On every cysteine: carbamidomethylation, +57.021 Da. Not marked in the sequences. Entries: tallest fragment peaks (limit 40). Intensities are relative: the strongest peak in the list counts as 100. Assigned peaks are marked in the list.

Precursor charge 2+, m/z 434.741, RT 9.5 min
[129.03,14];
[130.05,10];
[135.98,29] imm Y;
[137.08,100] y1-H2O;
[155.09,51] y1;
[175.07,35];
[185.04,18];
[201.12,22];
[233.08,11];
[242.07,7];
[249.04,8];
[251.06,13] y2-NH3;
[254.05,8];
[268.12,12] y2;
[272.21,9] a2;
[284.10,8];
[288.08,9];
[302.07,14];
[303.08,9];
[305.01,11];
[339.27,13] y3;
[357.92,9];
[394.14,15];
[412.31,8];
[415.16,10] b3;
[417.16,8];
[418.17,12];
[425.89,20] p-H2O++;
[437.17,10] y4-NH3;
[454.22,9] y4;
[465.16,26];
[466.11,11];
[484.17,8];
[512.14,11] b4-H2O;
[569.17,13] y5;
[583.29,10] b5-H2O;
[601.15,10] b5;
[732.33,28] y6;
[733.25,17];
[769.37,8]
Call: K[Label:13C(6)15N(2)]YDDAIK[Label:13C(6)15N(2)]
Estimated probability: 99%
Elemental formula: C26[13C]12H61N5[15N]4O13
Calculated monoisotopic mass: 867.4673 Da
Matched intensity: 53%
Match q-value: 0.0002
Taxon: Saccharomyces cerevisiae
Precursor neutral mass: 867.467 Da
Order taken from the database: none

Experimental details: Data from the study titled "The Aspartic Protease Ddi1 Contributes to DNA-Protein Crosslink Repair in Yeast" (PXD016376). The origin of the sample is Saccharomyces cerevisiae. Chromatin pellets in 8 M urea, reduced/alkylated, Benzonase plus LysC then trypsin digestion, C18 desalting; 50 cm C18 nano-LC (nLC1000) on Orbitrap Fusion, HCD/EThcD fragmentation, ion-trap MS/MS, SILAC quantification. Protein digestion was performed with trypsin. Spectra from Orbitrap Fusion, fragmentation method HCD. Fragment m/z values are accurate only to about 0.5.